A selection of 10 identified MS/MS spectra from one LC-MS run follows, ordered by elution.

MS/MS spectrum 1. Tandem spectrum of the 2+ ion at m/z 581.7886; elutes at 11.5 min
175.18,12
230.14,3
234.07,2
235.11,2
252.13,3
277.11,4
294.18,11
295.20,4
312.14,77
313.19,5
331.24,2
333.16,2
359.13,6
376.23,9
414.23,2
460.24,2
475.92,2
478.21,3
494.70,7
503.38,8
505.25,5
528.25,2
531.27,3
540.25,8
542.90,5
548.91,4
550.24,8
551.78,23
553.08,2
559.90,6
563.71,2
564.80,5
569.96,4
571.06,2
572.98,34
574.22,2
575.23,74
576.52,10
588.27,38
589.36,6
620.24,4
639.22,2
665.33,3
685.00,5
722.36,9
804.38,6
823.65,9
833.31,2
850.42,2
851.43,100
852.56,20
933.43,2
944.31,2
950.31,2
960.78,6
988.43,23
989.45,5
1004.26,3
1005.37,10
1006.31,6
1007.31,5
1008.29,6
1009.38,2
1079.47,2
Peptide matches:
- (+229.16)-ETDFEHR (prob. 99%)
Identified fragments:
m/z 175.18: y1
m/z 312.14: y2
m/z 588.27: y4
m/z 804.38: y6
m/z 359.13: b1
m/z 460.24: b2
m/z 575.23: b3
m/z 722.36: b4
m/z 851.43: b5
m/z 988.43: b6
m/z 294.18: y2-H2O
m/z 833.31: b5-H2O
m/z 331.24: a1
m/z 572.98: precursor-H2O^2
m/z 589.36: y4+i
m/z 852.56: b5+i
m/z 989.45: b6+i

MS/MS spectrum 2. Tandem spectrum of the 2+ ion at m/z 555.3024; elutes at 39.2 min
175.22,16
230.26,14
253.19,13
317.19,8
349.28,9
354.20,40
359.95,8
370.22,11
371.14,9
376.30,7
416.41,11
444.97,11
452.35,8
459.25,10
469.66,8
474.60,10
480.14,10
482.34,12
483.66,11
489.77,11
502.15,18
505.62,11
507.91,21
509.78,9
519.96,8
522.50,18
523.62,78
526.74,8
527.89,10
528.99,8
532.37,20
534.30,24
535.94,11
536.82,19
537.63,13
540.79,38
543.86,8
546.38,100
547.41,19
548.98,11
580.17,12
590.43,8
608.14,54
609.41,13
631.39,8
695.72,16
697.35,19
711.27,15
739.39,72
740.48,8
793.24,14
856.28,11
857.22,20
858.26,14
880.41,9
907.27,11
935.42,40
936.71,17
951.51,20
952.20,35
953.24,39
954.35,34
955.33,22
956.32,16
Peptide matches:
- (+229.16)-SYQMPVR (prob. 95%)
Identified fragments:
m/z 175.22: y1
m/z 502.15: y4
m/z 793.24: y6
m/z 317.19: b1
m/z 480.14: b2
m/z 608.14: b3
m/z 739.39: b4
m/z 935.42: b6
m/z 354.20: y3-NH3
m/z 590.43: b3-H2O
m/z 452.35: a2
m/z 580.17: a3
m/z 546.38: precursor-H2O^2
m/z 740.48: b4+i

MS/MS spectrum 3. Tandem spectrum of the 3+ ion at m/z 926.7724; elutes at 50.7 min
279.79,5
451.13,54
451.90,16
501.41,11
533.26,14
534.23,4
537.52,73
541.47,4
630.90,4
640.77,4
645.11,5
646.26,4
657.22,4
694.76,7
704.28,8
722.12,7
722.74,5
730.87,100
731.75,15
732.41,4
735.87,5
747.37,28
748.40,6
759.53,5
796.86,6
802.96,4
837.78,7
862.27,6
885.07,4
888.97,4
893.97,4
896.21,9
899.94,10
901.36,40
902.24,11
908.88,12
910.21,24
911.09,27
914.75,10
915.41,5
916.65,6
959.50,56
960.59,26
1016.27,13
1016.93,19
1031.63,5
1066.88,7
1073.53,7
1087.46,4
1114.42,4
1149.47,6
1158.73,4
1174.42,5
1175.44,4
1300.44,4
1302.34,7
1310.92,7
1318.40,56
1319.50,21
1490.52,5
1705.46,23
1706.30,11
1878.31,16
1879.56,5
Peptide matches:
- (+229.16)-RDGVEDGDSQGDGSSQPDTISIASR (prob. 99%)
Identified fragments:
m/z 533.26: y5
m/z 747.37: y7
m/z 862.27: y8
m/z 959.50: y9
m/z 1087.46: y10
m/z 1174.42: y11
m/z 1318.40: y13
m/z 1490.52: y15
m/z 1705.46: y17
m/z 911.09: y18^2
m/z 501.41: b2
m/z 279.79: b3^2
m/z 657.22: b4
m/z 901.36: b6
m/z 451.13: b6^2
m/z 1073.53: b8
m/z 537.52: b8^2
m/z 730.87: b12^2
m/z 759.53: b13^2
m/z 802.96: b14^2
m/z 910.21: b16^2
m/z 1016.93: b18^2
m/z 1066.88: b19^2
m/z 1114.42: b20-H2O^2
m/z 534.23: y5+i
m/z 748.40: y7+i
m/z 902.24: b6+i
m/z 960.59: y9+i
m/z 1175.44: y11+i
m/z 1319.50: y13+i
m/z 1706.30: y17+i

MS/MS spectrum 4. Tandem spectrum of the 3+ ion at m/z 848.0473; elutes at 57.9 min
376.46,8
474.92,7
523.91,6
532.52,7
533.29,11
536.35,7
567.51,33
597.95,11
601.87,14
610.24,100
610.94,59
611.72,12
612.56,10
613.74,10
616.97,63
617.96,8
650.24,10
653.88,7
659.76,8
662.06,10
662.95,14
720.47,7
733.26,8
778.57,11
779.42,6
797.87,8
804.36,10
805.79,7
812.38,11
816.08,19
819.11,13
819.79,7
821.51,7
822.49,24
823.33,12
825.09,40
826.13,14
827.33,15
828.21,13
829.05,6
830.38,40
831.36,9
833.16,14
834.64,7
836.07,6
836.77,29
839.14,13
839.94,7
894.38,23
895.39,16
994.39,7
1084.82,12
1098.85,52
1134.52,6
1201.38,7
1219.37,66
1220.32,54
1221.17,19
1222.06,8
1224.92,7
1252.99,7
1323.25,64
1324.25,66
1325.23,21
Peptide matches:
- (+229.16)-ESC(+57.02)NTQDC(+57.02)VPEVDENC(+57.02)K(+229.16) (prob. 99%)
Identified fragments:
m/z 536.35: y2
m/z 650.24: y3
m/z 894.38: y5
m/z 1219.37: y8
m/z 610.24: y8^2
m/z 659.76: y9^2
m/z 1323.25: b9
m/z 662.06: b9^2
m/z 825.09: b12^2
m/z 1201.38: y8-H2O
m/z 895.39: y5+i
m/z 1220.32: y8+i
m/z 1324.25: b9+i

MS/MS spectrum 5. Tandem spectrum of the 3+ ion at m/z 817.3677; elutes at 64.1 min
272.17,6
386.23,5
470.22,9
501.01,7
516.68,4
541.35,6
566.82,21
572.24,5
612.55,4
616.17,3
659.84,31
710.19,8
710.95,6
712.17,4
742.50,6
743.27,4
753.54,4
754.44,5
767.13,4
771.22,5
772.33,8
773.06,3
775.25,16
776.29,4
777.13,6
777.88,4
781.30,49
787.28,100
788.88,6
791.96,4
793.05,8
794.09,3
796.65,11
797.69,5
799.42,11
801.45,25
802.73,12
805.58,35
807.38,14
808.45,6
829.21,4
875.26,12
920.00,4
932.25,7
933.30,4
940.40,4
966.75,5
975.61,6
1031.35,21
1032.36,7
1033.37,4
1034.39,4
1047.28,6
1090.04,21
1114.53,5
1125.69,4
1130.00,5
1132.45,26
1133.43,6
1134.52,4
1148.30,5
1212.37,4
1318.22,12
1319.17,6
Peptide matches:
- (+229.16)-NQEDSEVTPSC(+57.02)VGDMADNPR (prob. 90%)
Identified fragments:
m/z 272.17: y2
m/z 386.23: y3
m/z 572.24: y5
m/z 875.26: y8
m/z 659.84: y12^2
m/z 710.19: y13^2
m/z 932.25: b6
m/z 1031.35: b7
m/z 1132.45: b8
m/z 566.82: b8^2
m/z 1090.04: b18^2
m/z 775.25: a5
m/z 933.30: b6+i
m/z 1032.36: b7+i
m/z 1133.43: b8+i

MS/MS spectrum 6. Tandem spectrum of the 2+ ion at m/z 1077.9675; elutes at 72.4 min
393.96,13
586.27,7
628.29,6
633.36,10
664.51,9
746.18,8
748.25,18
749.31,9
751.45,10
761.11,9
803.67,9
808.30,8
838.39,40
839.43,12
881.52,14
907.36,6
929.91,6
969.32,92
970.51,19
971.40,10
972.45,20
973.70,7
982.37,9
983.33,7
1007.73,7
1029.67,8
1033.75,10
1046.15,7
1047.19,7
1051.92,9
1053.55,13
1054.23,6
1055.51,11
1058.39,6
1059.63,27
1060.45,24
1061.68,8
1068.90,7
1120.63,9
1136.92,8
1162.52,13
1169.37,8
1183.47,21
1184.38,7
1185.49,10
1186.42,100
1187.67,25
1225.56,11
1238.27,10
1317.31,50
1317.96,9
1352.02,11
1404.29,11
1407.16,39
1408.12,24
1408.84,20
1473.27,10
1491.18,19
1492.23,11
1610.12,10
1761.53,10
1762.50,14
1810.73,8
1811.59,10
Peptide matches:
- (+229.16)-DDGDNPETIMSSGNVNSSS (prob. 90%)
Identified fragments:
m/z 393.96: y4
m/z 751.45: y8
m/z 838.39: y9
m/z 969.32: y10
m/z 1183.47: y12
m/z 1810.73: y18
m/z 746.18: b5
m/z 972.45: b7
m/z 1186.42: b9
m/z 1317.31: b10
m/z 1404.29: b11
m/z 1761.53: b15
m/z 1055.51: b8-H2O
m/z 1169.37: b9-NH3
m/z 1068.90: precursor-H2O^2
m/z 839.43: y9+i
m/z 970.51: y10+i
m/z 1184.38: y12+i
m/z 1811.59: y18+i

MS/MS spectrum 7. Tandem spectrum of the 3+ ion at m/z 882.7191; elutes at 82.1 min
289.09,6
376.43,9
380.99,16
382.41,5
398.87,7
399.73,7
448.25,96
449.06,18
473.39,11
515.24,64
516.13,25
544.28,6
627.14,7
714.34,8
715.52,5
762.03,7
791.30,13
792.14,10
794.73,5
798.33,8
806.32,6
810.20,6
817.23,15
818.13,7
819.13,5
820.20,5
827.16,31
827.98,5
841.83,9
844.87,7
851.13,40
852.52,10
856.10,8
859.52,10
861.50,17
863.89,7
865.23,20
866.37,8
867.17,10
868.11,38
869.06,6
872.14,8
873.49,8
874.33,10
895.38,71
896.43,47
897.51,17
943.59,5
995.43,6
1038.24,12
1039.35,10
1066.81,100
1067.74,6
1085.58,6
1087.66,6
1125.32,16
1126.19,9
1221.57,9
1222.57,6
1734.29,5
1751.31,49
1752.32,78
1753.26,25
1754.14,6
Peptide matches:
- (+229.16)-SENAC(+57.02)SC(+57.02)SPDADEVPPWPENR (prob. 90%)
Identified fragments:
m/z 515.24: y4
m/z 798.33: y6
m/z 399.73: y6^2
m/z 895.38: y7
m/z 448.25: y7^2
m/z 791.30: b5
m/z 1038.24: b7
m/z 1125.32: b8
m/z 827.16: b13^2
m/z 1066.81: b17^2
m/z 1221.57: y10-NH3
m/z 867.17: b14-H2O^2
m/z 516.13: y4+i
m/z 896.43: y7+i
m/z 1039.35: b7+i
m/z 1126.19: b8+i

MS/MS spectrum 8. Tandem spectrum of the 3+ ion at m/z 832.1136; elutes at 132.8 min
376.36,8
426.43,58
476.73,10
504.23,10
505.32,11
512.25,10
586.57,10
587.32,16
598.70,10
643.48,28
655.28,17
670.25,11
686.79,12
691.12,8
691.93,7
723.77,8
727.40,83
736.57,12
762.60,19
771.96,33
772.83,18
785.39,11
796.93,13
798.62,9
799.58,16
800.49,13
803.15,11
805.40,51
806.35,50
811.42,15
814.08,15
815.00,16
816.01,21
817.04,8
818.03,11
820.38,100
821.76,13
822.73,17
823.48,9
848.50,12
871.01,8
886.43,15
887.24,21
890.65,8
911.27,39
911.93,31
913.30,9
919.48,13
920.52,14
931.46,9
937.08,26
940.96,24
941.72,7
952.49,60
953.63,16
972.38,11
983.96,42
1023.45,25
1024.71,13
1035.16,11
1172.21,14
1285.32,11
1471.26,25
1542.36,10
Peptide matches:
- (+229.16)-LSEEAC(+57.02)PGVLSVAPTVTQPPGR (prob. 90%)
Identified fragments:
m/z 426.43: y4
m/z 655.28: y6
m/z 952.49: y9
m/z 476.73: y9^2
m/z 1023.45: y10
m/z 512.25: y10^2
m/z 919.48: b6
m/z 686.79: b11^2
m/z 736.57: b12^2
m/z 771.96: b13^2
m/z 820.38: b14^2
m/z 871.01: b15^2
m/z 920.52: b16^2
m/z 1035.16: b18^2
m/z 670.25: b4-H2O
m/z 727.40: b12-H2O^2
m/z 811.42: b14-H2O^2
m/z 911.27: b16-H2O^2
m/z 953.63: y9+i

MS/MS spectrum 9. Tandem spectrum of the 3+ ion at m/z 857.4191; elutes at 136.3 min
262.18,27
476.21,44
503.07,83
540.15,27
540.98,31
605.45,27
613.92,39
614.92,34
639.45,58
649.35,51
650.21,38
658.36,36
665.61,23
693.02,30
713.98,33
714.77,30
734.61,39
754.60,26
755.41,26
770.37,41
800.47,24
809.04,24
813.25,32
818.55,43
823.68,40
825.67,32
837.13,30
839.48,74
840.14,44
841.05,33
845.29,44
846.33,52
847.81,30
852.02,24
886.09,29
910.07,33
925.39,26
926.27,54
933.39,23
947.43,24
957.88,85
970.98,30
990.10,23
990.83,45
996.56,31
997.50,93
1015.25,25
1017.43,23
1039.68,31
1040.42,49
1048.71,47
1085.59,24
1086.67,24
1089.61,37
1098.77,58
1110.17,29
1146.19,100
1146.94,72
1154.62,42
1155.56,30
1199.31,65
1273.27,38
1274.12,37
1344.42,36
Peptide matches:
- (+229.16)-DASPGGPGGPGFASTDISMYTLSR (prob. 99%)
Identified fragments:
m/z 262.18: y2
m/z 476.21: y4
m/z 639.45: y5
m/z 770.37: y6
m/z 1085.59: y9
m/z 1344.42: y12
m/z 823.68: y15^2
m/z 852.02: y16^2
m/z 503.07: b3
m/z 925.39: b9
m/z 613.92: b12^2
m/z 649.35: b13^2
m/z 693.02: b14^2
m/z 1098.77: b21^2
m/z 1089.61: b21-H2O^2
m/z 1146.19: b22-H2O^2

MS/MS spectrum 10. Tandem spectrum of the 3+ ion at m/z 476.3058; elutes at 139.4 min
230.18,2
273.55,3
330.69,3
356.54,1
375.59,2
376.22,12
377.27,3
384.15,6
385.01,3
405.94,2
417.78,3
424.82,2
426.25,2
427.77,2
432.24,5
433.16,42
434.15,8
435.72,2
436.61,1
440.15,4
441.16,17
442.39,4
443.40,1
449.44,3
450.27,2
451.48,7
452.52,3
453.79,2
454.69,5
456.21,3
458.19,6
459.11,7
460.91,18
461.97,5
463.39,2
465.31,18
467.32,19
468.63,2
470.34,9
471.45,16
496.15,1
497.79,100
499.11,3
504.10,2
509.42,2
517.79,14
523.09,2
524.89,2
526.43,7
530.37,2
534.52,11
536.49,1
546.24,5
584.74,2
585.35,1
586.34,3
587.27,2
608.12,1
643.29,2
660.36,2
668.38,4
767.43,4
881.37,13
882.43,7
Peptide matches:
- (+229.16)-ILPDVNLGK(+229.16) (prob. 99%)
Identified fragments:
m/z 376.22: y1
m/z 433.16: y2
m/z 546.24: y3
m/z 273.55: y3^2
m/z 660.36: y4
m/z 330.69: y4^2
m/z 456.21: b2
m/z 668.38: b4
m/z 767.43: b5
m/z 384.15: b5^2
m/z 881.37: b6
m/z 441.16: b6^2
m/z 497.79: b7^2
m/z 517.79: b8-H2O^2 or b8-NH3^2
m/z 470.34: precursor-H2O^3
m/z 377.27: y1+i
m/z 434.15: y2+i
m/z 882.43: b6+i

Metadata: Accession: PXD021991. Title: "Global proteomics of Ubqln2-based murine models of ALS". The study covers Homo sapiens and Mus musculus. Recorded for this sample: material: hippocampus; tmt channels: Ubqln2 knockout and wild type littermates mixed; method: TMT10-plex SPS-MS3, Orbitrap Fusion; fraction: 4. Digestion enzyme: trypsin. For these spectra the fragmentation method was CID. The fragment scans are low resolution (about ±0.5 m/z).